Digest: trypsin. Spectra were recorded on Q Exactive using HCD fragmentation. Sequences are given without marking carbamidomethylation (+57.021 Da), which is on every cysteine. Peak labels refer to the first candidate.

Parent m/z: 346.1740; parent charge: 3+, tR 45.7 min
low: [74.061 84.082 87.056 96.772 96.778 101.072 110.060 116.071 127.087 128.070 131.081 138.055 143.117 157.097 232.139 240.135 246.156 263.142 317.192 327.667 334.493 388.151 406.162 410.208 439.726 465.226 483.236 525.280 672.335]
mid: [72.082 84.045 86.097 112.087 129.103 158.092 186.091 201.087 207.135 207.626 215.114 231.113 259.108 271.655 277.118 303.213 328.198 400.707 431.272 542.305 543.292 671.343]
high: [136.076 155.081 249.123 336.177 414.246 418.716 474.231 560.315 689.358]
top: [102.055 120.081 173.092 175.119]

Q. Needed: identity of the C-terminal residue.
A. The residue is arginine (R).

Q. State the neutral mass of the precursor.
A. 1035.500 Da = 3 × (m/z − 1.00728).

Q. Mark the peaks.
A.
84.045,imm. E-18
84.082,imm. K-17
101.072,imm. Q
102.055,imm. E
112.087,imm. R-17
120.081,imm. F
158.092,y1-17
173.092,a2
175.119,y1
201.087,b2
207.626,y3-17^2+
249.123,int(EF-28)
259.108,int(EF-18)
271.655,y4-18^2+
277.118,int(EF)
303.213,y2
336.177,y5-18^2+
388.151,int(EFE-18)
406.162,int(EFE)
410.208,y6-17^2+
414.246,y3-17
418.716,y6^2+
431.272,y3
474.231,y7-18^2+
483.236,y7^2+
542.305,y4-18
543.292,y4-17
560.315,y4
671.343,y5-18
672.335,y5-17
689.358,y5

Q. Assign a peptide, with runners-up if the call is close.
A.
  AEFEEQKR [very high]